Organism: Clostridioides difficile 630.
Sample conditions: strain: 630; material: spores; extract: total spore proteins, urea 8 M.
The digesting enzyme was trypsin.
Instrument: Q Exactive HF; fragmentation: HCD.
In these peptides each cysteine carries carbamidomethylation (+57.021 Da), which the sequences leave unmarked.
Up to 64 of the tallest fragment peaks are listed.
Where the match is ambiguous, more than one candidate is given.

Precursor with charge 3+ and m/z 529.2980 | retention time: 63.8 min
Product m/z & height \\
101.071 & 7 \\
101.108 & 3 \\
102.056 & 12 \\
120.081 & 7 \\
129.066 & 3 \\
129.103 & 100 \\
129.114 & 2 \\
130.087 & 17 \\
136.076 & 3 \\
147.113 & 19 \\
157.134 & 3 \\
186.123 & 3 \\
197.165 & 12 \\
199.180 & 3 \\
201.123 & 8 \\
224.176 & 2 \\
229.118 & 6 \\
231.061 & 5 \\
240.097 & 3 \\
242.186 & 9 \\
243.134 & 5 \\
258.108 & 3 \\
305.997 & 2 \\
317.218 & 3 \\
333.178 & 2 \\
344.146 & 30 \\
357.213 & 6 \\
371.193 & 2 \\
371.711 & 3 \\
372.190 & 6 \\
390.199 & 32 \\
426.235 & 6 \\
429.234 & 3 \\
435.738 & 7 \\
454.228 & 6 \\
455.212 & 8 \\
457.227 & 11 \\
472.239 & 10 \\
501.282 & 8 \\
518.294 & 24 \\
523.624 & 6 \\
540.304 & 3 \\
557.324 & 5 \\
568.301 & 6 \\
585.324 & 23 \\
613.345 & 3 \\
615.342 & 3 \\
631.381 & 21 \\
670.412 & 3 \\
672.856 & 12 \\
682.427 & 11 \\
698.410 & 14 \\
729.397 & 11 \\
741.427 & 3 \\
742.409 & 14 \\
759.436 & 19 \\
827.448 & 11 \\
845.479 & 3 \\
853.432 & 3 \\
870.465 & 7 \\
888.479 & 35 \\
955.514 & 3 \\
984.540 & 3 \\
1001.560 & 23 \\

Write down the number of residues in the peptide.
A total of 14 residues.

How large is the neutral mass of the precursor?
1584.872 Da = 3 × (m/z − 1.00728).

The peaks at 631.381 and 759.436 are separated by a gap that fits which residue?
The separation is 128.055, consistent with glutamine (Q) at residue mass 128.059.

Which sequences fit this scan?
KLDDILEQLKGGEK, probability 0.99

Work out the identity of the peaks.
{"101.071": "imm. Q", "101.108": "a1", "102.056": "imm. E", "129.103": "y1-H2O", "130.087": "y1-NH3", "147.113": "y1", "186.123": "KG internal", "201.123": "LD-CO internal", "224.176": "b2-H2O", "229.118": "LD internal", "231.061": "DD internal", "240.097": "EQ-H2O internal", "242.186": "b2", "243.134": "LE internal", "258.108": "EQ internal", "333.178": "y3", "344.146": "LDD internal", "357.213": "b3", "371.193": "LEQ internal", "371.711": "y7-NH3++", "372.190": "y4-H2O", "390.199": "y4", "435.738": "y8-H2O++", "454.228": "b4-H2O", "455.212": "b4-NH3", "457.227": "LDDI internal", "472.239": "b4", "501.282": "y9++", "518.294": "y5", "523.624": "prec-NH3+++", "568.301": "b5-NH3", "585.324": "b5", "615.342": "y11++", "631.381": "y6", "670.412": "a6", "672.856": "y12++", "698.410": "b6", "729.397": "y13++", "741.427": "y7-H2O", "742.409": "y7-NH3", "759.436": "y7", "827.448": "b7", "870.465": "y8-H2O", "888.479": "y8", "955.514": "b8", "984.540": "y9-NH3", "1001.560": "y9"}

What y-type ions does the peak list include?
y1, y3, y4, y5, y6, y7, y8, y9, y11, y12 and y13.

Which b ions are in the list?
b2, b3, b4, b5, b6, b7 and b8.